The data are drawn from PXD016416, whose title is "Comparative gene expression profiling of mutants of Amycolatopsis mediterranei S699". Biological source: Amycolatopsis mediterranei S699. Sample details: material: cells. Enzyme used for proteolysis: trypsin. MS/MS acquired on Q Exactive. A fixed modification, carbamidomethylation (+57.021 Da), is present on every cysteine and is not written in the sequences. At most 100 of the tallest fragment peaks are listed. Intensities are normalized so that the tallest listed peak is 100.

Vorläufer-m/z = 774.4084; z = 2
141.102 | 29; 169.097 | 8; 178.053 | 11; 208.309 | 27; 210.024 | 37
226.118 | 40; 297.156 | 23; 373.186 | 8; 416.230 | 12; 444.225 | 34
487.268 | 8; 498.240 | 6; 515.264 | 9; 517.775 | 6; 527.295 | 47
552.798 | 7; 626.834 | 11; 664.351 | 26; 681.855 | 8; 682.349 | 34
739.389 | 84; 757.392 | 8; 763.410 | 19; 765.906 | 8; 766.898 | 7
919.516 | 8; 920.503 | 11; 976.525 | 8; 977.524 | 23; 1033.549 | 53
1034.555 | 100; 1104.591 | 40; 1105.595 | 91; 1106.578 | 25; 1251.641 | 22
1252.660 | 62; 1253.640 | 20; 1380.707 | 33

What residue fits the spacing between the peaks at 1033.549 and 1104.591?
Observed difference: 71.042. Matching residue: alanine (A). Residue mass: 71.037.

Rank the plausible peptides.
APQFAGGGVVHGPTPR [99%]

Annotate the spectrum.
m/z 527.295: y5
m/z 664.351: y6
m/z 763.410: y7
m/z 919.516: y9
m/z 976.525: y10
m/z 1033.549: y11
m/z 1104.591: y12
m/z 552.798: y12++
m/z 1251.641: y13
m/z 169.097: b2
m/z 297.156: b3
m/z 444.225: b4
m/z 515.264: b5
m/z 681.855: y14-NH3++
m/z 498.240: b5-NH3
m/z 141.102: a2
m/z 416.230: a4
m/z 487.268: a5
m/z 765.906: parent-NH3++
m/z 373.186: int PQF